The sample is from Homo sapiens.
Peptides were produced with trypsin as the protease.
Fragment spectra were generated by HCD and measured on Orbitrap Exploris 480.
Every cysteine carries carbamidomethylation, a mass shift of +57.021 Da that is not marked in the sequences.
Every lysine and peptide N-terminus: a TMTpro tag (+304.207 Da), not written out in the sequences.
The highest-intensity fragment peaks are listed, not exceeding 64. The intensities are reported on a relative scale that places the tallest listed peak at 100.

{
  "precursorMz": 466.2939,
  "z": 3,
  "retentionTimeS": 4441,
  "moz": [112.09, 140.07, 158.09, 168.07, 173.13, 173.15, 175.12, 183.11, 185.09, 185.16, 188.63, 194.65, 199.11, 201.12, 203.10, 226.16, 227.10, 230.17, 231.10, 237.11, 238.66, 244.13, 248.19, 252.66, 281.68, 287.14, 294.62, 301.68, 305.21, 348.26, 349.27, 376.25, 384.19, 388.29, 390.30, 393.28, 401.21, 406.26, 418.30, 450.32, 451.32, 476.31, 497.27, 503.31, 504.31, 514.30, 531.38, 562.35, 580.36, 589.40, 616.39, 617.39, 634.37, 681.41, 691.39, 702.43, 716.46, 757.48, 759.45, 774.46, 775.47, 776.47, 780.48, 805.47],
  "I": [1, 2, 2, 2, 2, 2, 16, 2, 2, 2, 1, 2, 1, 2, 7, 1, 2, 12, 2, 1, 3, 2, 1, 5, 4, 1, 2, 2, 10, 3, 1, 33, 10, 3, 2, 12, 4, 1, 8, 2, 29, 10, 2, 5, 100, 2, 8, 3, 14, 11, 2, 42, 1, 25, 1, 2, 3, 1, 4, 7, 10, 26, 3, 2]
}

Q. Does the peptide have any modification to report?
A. No modification to report.

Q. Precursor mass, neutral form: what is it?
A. From (m/z − 1.00728) × 3 we get 1395.860 Da.

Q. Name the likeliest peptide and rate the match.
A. AQIVTEK (confidence 99%)

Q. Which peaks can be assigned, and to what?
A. {"b2": 504.31, "b3": 617.39, "b1": 376.25, "y1": 451.32, "y3": 681.41, "y2": 580.36, "a3": 589.40, "a2": 476.31, "whole tag": 305.21, "int. TE-CO": 203.10, "y2-H2O(2+)": 281.68, "y2-H2O": 562.35, "a1": 348.26, "y4": 780.48, "b4": 716.46, "int. VT": 201.12, "int. TE": 231.10, "int. VT-H2O": 183.11, "int. VT-CO": 173.13, "y1(2+)": 226.16}